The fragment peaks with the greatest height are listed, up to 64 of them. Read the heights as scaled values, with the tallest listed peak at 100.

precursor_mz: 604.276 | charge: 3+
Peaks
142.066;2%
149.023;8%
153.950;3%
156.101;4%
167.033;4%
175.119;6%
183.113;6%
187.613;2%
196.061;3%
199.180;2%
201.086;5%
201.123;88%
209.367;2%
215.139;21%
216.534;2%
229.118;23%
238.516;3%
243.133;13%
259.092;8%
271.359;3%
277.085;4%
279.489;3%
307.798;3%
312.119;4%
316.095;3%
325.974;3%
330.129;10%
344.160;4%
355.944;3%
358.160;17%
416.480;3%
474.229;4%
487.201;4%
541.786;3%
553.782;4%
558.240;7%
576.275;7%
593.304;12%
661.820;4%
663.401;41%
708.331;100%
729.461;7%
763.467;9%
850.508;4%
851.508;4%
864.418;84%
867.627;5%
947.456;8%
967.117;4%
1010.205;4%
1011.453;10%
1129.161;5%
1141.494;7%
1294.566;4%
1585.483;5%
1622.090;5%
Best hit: DLEEALEM[Oxidation]GVDW[Dioxidation]SLR
ID confidence: 85%
Close rivals: anything else, 15%
PTMs: oxidation on M8 and dioxidation on W12; Molecular formula: C76H119N19O30S; Explained intensity: 70%; Bond coverage: 9 of 14; Source protein: RNA-splicing ligase RtcB homolog (Rtcb, Q99LF4); Location: 167-181; Protein's organism: Mus musculus; Measured neutral mass: 1809.806 Da; Order taken from the database: D1-L2, L6-E7, G9-V10, W12-L14
Peak annotations: 175.119 is y1; 201.086 is int. EA; 201.123 is a2; 215.139 is int. LE-CO; 229.118 is b2; 243.133 is int. LE; 259.092 is int. EE; 277.085 is int. EM[Oxidation]; 312.119 is int. EEA-H2O; 330.129 is int. EEA; 358.160 is b3; 487.201 is b4; 558.240 is b5; 576.275 is y4-NH3; 593.304 is y4; 708.331 is y5; 864.418 is y7; 947.456 is y8-CH4SO; 1011.453 is y8

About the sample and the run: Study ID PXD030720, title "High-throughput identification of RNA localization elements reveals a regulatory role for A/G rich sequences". The sample comes from Mus musculus. Desthiobiotinylated in vitro transcribed RNA probes on streptavidin beads incubated with differentiated CAD or N2a cell lysate; eluates TCA-precipitated, microwave-assisted trypsin digestion; nanoAcquity UPLC with Q Exactive, HCD; MaxQuant label-free. Experimental condition: material: RNA pull-down eluate from differentiated neuronal cell lysate; extract: desthiobiotinylated RNA affinity purification. The proteins underwent trypsin digestion. These spectra were measured on Q Exactive HF. The peak lists were processed by MaxQuant, which moves fragments of known charge to their 1+ m/z.